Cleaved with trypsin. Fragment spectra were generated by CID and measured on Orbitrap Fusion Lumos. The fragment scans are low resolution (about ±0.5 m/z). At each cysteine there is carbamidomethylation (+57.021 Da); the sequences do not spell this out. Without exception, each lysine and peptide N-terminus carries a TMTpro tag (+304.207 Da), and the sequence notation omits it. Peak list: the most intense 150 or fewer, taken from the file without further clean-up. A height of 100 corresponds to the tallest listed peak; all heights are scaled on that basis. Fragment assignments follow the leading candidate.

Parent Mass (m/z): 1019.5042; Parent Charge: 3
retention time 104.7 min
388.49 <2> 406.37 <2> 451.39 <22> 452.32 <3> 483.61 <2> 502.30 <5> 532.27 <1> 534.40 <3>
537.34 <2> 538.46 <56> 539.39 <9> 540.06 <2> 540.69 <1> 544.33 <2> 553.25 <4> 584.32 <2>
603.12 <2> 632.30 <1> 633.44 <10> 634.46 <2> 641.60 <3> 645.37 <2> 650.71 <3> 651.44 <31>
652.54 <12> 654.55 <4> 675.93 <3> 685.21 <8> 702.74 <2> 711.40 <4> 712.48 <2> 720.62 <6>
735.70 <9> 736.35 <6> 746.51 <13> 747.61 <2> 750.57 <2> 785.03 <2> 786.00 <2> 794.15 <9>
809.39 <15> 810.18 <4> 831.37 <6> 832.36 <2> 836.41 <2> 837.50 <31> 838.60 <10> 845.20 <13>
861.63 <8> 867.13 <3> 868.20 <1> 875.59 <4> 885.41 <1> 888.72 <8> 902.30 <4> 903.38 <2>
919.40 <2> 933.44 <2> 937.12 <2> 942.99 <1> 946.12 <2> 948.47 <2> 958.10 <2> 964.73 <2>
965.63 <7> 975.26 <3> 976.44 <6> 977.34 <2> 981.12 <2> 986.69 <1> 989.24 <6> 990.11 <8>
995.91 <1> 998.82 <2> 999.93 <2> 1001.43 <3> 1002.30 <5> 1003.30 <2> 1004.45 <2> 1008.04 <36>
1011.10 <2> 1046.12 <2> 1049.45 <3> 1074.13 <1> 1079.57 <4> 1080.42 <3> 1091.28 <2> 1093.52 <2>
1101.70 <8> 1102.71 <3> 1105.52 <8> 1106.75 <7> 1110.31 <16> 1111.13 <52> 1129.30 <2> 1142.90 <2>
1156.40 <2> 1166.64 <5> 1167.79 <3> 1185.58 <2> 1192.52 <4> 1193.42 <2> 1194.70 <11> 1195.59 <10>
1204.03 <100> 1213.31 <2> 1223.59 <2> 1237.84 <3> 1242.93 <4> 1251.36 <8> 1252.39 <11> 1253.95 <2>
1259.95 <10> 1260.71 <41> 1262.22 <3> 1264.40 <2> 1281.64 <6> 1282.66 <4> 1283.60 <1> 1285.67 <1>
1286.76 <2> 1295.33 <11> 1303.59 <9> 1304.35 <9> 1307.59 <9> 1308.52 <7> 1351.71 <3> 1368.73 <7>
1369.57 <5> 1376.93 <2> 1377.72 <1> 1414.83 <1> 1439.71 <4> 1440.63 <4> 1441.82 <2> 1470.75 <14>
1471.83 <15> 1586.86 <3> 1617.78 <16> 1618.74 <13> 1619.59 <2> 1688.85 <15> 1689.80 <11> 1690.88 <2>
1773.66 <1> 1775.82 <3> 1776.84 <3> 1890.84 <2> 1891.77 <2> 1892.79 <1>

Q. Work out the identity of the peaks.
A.
451.39: y1
452.32: y1 M+1
534.40: b2
538.46: y2
539.39: y2 M+1
633.44: b3
651.44: y3
652.54: y3 M+1
720.62: y10++
735.70: b10++
746.51: b4
747.61: b4 M+1
794.15: y11++
809.39: b11++
837.50: y4
838.60: y4 M+1
845.20: b12++
861.63: b5
875.59: y12++
965.63: y5
1079.57: y6
1080.42: y6 M+1
1101.70: b17-H2O++
1105.52: b7
1110.31: b17++
1166.64: y7
1167.79: y7 M+1
1194.70: b18-H2O++
1204.03: b18++
1251.36: b19-H2O++
1259.95: b19++
1262.22: y19++
1281.64: y8
1282.66: y8 M+1
1303.59: b20++
1307.59: b9
1308.52: b9 M+1
1351.71: y9-NH3
1368.73: y9
1369.57: y9 M+1
1439.71: y10
1470.75: b10
1471.83: b10 M+1
1586.86: y11
1617.78: b11
1618.74: b11 M+1
1688.85: b12
1689.80: b12 M+1
1775.82: b13
1776.84: b13 M+1

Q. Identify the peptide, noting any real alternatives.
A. TQVIDDESDYFASDSNQWLSK
How sure: 0.99

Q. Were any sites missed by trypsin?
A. Zero missed sites.

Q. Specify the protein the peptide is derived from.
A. Activating signal cointegrator 1 (TRIP4, Q15650), residues 280 to 300.

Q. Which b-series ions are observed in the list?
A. b2, b3, b4, b5, b7, b9, b10, b11, b12, b13, b17, b18, b19 and b20.

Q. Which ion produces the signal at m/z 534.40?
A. Peak m/z 534.40 -> b2: the first 2 residues (TQ), charge 1+.